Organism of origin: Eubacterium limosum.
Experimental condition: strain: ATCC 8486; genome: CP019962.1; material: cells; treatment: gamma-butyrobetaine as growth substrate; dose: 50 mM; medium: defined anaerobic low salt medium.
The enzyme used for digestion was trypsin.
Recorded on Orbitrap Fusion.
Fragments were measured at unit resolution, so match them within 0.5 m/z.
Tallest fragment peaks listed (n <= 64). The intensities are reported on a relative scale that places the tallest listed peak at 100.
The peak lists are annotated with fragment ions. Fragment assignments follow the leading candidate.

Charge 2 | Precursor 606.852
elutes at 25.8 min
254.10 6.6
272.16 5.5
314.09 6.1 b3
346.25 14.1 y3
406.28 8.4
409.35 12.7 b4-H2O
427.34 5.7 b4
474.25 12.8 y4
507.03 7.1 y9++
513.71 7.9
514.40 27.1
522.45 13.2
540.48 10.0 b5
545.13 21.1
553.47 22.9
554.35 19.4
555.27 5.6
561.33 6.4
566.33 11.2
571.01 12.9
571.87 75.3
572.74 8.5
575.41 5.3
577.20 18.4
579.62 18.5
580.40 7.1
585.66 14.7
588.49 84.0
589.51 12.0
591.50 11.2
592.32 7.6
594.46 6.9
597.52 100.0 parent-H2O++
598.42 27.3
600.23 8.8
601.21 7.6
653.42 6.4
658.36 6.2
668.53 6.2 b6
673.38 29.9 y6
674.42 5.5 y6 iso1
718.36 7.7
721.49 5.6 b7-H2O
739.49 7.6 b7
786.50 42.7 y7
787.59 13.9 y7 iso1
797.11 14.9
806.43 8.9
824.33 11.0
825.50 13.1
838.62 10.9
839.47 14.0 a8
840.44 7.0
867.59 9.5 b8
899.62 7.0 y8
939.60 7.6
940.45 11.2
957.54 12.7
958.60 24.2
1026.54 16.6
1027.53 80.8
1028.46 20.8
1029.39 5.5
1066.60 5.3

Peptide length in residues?
11 residues.

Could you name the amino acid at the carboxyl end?
That is lysine (K).

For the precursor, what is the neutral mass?
The value is 1211.689 Da, the product of (m/z − 1.00728) and 2.

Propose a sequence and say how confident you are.
EALILQAQAQK
Probability correct: 99%
Other contenders: none

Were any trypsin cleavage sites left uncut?
None present.